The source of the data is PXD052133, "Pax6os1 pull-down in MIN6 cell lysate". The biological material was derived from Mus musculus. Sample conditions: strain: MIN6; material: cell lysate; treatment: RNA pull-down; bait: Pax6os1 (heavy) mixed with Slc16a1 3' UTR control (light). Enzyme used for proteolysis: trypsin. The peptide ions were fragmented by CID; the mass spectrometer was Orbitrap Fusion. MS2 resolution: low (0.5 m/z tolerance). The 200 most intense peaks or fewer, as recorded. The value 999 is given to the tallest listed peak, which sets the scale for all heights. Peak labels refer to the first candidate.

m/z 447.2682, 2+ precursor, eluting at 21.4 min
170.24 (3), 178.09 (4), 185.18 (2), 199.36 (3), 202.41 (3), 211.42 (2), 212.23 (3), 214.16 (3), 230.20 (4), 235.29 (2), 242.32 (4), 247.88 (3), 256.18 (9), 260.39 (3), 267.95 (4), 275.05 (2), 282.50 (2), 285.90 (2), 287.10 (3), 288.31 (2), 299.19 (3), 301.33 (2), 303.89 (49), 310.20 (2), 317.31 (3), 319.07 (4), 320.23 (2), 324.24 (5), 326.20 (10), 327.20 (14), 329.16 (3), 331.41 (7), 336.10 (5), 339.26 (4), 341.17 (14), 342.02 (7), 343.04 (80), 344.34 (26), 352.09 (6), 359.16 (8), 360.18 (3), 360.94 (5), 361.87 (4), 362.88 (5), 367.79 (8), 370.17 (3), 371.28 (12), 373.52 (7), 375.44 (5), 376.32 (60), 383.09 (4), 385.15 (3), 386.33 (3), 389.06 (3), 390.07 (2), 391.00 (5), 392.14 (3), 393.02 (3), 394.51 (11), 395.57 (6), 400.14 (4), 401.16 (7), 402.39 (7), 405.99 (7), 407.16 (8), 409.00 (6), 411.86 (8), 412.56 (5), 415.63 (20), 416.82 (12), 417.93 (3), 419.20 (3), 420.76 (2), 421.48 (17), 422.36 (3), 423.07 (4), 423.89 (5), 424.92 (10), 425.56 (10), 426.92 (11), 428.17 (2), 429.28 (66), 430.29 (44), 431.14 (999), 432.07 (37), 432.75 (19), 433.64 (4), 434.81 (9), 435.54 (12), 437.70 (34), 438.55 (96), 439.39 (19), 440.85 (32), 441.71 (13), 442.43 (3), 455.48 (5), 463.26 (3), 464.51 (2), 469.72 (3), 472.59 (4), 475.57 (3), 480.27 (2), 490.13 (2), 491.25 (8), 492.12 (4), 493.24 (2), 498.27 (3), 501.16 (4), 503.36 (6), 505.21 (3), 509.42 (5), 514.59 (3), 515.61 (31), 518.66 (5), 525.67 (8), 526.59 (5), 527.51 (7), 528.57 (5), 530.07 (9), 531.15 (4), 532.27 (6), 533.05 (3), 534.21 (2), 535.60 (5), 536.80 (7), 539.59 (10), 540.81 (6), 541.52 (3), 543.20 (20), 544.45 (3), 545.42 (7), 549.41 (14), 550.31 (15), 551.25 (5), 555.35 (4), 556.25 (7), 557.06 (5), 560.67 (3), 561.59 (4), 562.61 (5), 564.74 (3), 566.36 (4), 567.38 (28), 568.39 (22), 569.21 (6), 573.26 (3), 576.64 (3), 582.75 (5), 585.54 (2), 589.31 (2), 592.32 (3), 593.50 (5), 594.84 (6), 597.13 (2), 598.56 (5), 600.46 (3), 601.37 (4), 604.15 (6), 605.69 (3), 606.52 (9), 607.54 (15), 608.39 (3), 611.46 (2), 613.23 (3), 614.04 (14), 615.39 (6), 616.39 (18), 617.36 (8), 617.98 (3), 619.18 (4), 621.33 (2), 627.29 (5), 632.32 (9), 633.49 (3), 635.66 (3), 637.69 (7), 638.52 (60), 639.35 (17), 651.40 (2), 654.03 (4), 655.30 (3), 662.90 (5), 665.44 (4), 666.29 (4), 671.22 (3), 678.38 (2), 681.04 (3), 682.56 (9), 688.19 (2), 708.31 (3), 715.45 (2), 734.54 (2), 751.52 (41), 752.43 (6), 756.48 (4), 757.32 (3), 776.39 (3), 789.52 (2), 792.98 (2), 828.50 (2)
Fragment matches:
* 567.38 = y5
* 638.52 = y6 +A
* 751.52 = y7 +I
* 376.32 = y7++
* 568.39 = b6
* 438.55 = precursor-H2O++
* 569.21 = b6 M+1
* 639.35 = y6 M+1
* 752.43 = y7 M+1
Match: AAIAQLNGK[+8.0142], fairly high
Backbone bonds with an ion: 4 of 8
Source protein: RNA-binding protein 14 (Rbm14, Q8C2Q3)
Protein's organism: Mus musculus
Residues the ladder does not order: Q5-L6, N7-K9